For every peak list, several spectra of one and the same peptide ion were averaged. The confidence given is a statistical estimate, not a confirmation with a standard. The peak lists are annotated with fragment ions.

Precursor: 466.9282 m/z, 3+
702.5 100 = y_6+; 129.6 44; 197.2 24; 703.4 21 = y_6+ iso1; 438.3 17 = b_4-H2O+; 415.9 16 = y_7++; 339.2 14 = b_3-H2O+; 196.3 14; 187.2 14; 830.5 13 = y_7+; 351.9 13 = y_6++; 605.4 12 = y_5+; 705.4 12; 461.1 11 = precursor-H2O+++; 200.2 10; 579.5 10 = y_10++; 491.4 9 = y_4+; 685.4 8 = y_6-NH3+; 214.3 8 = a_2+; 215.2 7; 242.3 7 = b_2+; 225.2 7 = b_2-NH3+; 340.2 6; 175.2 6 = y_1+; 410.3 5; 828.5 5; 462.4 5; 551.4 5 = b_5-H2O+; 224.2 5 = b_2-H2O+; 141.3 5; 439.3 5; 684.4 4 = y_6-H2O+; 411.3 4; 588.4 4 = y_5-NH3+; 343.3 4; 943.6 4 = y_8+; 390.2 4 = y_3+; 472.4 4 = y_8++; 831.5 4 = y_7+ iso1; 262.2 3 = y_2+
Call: QLDVIKPNTQSR
Certainty: 0.99
Mods: none | Molecular formula: C59H103N19O20 | Theoretical neutral mass: 1397.7627 Da | Bond coverage: 9 of 11 | Order not shown by the fragments: Q1-L2, D3-V4

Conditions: The sample material stems from Zea mays. Fragmentation: HCD. Fragment m/z values are accurate only to about 0.5.